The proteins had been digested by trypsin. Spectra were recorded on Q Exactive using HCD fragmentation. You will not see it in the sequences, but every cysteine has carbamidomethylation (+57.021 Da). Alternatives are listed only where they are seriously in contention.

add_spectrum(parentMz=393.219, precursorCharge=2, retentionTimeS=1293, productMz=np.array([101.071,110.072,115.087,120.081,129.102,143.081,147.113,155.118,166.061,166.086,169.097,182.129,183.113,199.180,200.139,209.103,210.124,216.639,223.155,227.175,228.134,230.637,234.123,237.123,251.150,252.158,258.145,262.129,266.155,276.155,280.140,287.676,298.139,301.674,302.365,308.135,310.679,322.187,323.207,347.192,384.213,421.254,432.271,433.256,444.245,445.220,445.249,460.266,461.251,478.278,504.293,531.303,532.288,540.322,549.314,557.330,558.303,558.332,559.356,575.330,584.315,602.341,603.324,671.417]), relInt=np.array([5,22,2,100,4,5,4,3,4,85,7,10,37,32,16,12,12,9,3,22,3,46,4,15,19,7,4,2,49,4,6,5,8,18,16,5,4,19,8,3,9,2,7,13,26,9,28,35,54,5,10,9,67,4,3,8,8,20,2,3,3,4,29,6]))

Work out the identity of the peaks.
y1 = 166.09 | y2 = 237.12 | y4 = 445.22 | y5 = 558.30 | b2 = 228.13 | b4 = 478.28 | b5 = 549.31 | b6++ = 310.68 | b2-H2O = 210.12 | b3-H2O = 323.21 | b4-H2O = 460.27 | b4-NH3 = 461.25 | b4-H2O++ = 230.64 | b5-H2O = 531.30 | b5-NH3 = 532.29 | b5-H2O++ = 266.16 | b6-H2O = 602.34 | b6-NH3 = 603.32 | b6-H2O++ = 301.67 | a1 = 101.07 | a2 = 200.14 | parent-H2O++ = 384.21 | int. AA-CO = 115.09 | int. AA = 143.08 | int. HA = 209.10 | int. IH-CO = 223.16 | int. IH = 251.15 | int. HAA = 280.14 | int. IHA = 322.19 | int. VIHA = 421.25 | imm. H = 110.07 | imm. F = 120.08

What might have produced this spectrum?
- QVIHAAF, 0.95

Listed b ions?
b2, b4, b5 and b6.